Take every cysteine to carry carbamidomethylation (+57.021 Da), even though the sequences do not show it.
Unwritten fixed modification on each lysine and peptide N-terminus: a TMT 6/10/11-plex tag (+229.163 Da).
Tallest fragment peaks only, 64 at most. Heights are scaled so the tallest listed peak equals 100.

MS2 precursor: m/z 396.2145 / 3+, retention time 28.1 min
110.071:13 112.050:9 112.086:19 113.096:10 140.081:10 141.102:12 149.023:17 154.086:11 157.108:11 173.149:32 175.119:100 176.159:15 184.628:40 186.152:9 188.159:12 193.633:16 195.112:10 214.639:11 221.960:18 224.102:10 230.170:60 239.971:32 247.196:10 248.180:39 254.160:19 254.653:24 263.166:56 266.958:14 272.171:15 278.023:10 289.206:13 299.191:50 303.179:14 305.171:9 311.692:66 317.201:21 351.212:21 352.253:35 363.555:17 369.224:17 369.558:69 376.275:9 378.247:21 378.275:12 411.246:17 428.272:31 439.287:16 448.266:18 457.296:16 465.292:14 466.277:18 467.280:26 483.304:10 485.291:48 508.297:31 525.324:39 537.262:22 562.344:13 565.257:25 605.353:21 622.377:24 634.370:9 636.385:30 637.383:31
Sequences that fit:
* S[Phospho]PAPRPPR	0.98
PTMs: phosphorylation on S1
Formula: C46[13C]4H85N15[15N]O15P
Monoisotopic mass: 1185.6222 Da
Precursor mass error: -0.5 ppm
Bond coverage: 5 of 7
Protein match: Matrix metalloproteinase-14 (MMP14, P50281)
Position in protein: 2-9
Precursor neutral mass: 1185.622 Da
Stretches of unproven order: S1-A3
Ions assigned: 112.086 = imm R-NH3, 157.108 = y1-H2O, 175.119 = y1, 230.170 = intact tag, 254.160 = y2-H2O, 254.653 = y4-NH3++, 263.166 = y4++, 272.171 = y2, 303.179 = y5-NH3++, 311.692 = y5++, 351.212 = y3-H2O, 363.555 = prec-H3PO4+++, 369.224 = y3, 448.266 = int PRPP, 467.280 = b3-H3PO4, 508.297 = y4-NH3, 525.324 = y4, 537.262 = a3, 565.257 = b3, 605.353 = y5-NH3, 622.377 = y5

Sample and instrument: Biological source: Homo sapiens. The digesting enzyme was trypsin. Which instrument? Q Exactive.